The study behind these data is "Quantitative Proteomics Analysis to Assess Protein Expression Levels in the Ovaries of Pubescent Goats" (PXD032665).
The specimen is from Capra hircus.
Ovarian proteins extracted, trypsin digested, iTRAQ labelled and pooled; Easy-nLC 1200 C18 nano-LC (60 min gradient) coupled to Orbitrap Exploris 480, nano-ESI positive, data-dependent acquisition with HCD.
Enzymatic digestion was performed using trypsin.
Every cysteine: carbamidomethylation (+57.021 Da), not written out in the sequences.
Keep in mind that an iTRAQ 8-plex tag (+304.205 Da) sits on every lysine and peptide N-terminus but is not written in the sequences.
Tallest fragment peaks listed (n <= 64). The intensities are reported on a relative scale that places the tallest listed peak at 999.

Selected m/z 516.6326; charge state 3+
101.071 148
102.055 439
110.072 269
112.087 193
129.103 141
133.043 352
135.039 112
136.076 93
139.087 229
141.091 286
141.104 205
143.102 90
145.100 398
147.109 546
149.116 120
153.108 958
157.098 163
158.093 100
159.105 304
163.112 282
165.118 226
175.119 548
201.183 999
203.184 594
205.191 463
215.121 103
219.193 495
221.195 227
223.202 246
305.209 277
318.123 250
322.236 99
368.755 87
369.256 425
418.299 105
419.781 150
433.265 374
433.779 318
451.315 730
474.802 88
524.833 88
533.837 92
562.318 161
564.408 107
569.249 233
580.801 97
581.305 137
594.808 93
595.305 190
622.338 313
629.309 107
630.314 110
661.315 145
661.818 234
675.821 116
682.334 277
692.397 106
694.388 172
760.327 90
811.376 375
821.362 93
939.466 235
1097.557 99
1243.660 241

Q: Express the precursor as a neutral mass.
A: 1546.876 Da, where the mass equals 3 times (m/z − 1.00728).

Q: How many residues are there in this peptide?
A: 7 residues in total.

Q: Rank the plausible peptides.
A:
#1 KEISFCR 0.99

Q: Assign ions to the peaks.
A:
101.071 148 ?
102.055 439 imm. E
110.072 269 ?
112.087 193 imm. R-NH3
129.103 141 ?
133.043 352 imm. C(cam)
135.039 112 ?
136.076 93 ?
139.087 229 ?
141.091 286 ?
141.104 205 ?
143.102 90 ?
145.100 398 ?
147.109 546 ?
149.116 120 ?
153.108 958 ?
157.098 163 ?
158.093 100 y1-NH3
159.105 304 ?
163.112 282 ?
165.118 226 ?
175.119 548 y1
201.183 999 ?
203.184 594 ?
205.191 463 ?
215.121 103 ?
219.193 495 ?
221.195 227 ?
223.202 246 ?
305.209 277 ?
318.123 250 y2-NH3
322.236 99 ?
368.755 87 ?
369.256 425 b1++
418.299 105 ?
419.781 150 ?
433.265 374 ?
433.779 318 b2++
451.315 730 ?
474.802 88 ?
524.833 88 b4-H2O++
533.837 92 b4++
562.318 161 ?
564.408 107 ?
569.249 233 y4
580.801 97 ?
581.305 137 ?
594.808 93 ?
595.305 190 ?
622.338 313 ?
629.309 107 ?
630.314 110 ?
661.315 145 ?
661.818 234 ?
675.821 116 ?
682.334 277 y5
692.397 106 ?
694.388 172 ?
760.327 90 ?
811.376 375 y6
821.362 93 ?
939.466 235 ?
1097.557 99 ?
1243.660 241 ?

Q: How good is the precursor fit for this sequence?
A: Error in ppm: +0.6 (calculated m/z 516.6323).

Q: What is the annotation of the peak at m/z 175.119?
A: Assignment for m/z 175.119: y1, i.e. the last residue (R), charge 1+.

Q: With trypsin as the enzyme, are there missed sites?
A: Cleavage was missed after K1, for a total of 1.